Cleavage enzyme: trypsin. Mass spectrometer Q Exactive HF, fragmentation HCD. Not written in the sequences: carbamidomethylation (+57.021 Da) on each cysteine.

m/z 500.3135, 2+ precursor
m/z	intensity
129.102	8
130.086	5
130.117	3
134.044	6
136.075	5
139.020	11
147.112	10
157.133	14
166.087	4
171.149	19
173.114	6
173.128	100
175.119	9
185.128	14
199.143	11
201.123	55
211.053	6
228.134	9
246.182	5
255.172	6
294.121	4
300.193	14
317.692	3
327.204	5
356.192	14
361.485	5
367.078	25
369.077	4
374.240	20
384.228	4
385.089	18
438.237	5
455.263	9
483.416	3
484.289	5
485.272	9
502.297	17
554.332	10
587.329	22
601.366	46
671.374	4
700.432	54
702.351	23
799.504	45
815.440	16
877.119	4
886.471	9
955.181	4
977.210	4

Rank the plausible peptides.
SLVVVQGAVK (confidence 0.99)

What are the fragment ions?
173.128 [a2+] | 201.123 [b2+] | 700.432 [y7+] | 601.366 [y6+] | 799.504 [y8+] | 374.240 [y4+] | 171.149 [int VV-CO] | 502.297 [y5+] | 356.192 [int VQGA] | 300.193 [b3+] | 199.143 [int VV] | 147.112 [y1+] | 228.134 [int VQ] | 485.272 [y5-NH3+] | 129.102 [y1-H2O+] | 130.086 [y1-NH3+] | 246.182 [y2+] | 327.204 [int VVQ]

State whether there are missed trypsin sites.
There are none.

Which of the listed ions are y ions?
y1, y2, y4, y5, y6, y7 and y8.

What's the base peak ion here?
The ion at m/z 173.128 is a2+, corresponding to the first 2 residues (SL), charge 1+, minus CO.

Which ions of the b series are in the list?
b2 and b3.